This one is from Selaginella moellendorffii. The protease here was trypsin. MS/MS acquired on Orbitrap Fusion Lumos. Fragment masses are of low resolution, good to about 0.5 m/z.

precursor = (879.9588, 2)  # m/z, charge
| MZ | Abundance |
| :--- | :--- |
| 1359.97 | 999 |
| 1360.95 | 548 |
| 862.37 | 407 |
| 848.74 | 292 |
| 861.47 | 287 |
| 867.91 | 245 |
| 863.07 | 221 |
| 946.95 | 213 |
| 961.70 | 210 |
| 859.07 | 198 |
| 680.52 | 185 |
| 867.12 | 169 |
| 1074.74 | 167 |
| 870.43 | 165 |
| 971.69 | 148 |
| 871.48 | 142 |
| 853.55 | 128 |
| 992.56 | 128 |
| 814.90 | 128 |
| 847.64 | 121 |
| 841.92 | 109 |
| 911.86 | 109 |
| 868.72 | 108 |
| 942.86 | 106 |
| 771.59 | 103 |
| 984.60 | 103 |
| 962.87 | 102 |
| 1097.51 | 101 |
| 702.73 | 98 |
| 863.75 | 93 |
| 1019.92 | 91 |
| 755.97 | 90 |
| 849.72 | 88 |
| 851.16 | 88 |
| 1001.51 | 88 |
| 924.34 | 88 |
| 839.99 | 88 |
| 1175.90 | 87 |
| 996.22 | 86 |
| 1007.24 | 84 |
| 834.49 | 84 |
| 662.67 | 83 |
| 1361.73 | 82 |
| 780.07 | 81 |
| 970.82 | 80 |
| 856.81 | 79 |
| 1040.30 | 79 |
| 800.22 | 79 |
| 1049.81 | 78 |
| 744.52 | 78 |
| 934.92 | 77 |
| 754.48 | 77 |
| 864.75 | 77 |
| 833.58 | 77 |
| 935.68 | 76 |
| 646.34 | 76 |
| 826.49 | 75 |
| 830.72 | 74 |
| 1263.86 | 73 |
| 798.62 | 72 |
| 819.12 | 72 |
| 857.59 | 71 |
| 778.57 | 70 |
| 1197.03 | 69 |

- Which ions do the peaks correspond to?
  [(662.67, "y6"), (848.74, "y8"), (961.70, "y9"), (1074.74, "y10"), (1175.90, "y11"), (1359.97, "y13"), (744.52, "y14^2"), (798.62, "b8"), (911.86, "b9"), (1197.03, "b12"), (830.72, "y8-H2O"), (849.72, "y8 13C"), (962.87, "y9 13C"), (1360.95, "y13 13C")]

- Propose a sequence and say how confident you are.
  #1 AEAQPSTLLADVMSGLR (prob. 99%)

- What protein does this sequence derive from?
  CBS domain-containing protein (SELMODRAFT_37087, D8QT21), residues 31 to 47.